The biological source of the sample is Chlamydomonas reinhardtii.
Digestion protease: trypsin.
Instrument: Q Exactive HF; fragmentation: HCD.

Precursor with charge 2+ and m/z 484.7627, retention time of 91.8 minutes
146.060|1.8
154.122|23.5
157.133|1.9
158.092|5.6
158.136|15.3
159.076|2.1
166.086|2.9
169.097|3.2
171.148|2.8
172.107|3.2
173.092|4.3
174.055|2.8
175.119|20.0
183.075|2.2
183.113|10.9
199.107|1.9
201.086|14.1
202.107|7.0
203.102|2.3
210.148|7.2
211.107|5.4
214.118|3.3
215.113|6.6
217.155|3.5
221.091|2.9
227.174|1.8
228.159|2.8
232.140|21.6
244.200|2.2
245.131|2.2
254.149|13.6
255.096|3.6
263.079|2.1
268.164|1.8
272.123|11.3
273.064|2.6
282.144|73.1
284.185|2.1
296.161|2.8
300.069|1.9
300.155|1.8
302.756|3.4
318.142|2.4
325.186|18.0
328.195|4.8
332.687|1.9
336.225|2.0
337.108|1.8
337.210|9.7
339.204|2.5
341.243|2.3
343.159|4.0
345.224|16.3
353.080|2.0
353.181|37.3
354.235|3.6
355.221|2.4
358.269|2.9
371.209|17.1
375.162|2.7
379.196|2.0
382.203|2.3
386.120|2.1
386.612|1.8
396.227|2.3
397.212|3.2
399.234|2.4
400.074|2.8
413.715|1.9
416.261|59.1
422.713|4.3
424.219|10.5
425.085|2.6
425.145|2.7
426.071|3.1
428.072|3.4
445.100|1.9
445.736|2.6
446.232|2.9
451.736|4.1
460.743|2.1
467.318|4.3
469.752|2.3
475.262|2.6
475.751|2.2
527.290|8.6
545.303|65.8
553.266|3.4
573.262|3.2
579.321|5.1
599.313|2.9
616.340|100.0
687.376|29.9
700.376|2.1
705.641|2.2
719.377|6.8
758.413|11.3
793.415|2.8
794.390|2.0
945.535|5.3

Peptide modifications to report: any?
Yes, as follows: cyclisation to pyroglutamate on the N-terminus.

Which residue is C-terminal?
R, that is, arginine.

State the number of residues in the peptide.
Length: 10 residues.

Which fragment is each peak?
y1+ +R = 175.119; y2+ +G = 232.140; y3+ +L = 345.224; y4+ +A = 416.261; y5+ +E = 545.303; y6+ +A = 616.340; y7+ +A = 687.376; y8+ +A = 758.413; b2+ +[-17.0265]-QV = 211.107; b3+ +A = 282.144; b4+ +A = 353.181; b5+ +A = 424.219; y1-NH3+ = 158.092; y2-NH3+ = 215.113; y3-NH3+ = 328.195; y4-NH3+ = 399.234; y5-H2O+ = 527.290; y6-NH3+ = 599.313; b8-H2O+ = 719.377; a2+ = 183.113; a3+ = 254.149; a4+ = 325.186; p-H2O++ = 475.751; int(AE-CO) = 173.092; int(AE-H2O) = 183.075; int(AE) = 201.086; int(AAA) = 214.118; int(AAE) = 272.123; int(AAAE) = 343.159

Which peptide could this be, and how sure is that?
{"[-17.0265]-QVAAAEALGR": "99%"}

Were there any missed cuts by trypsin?
No site was missed.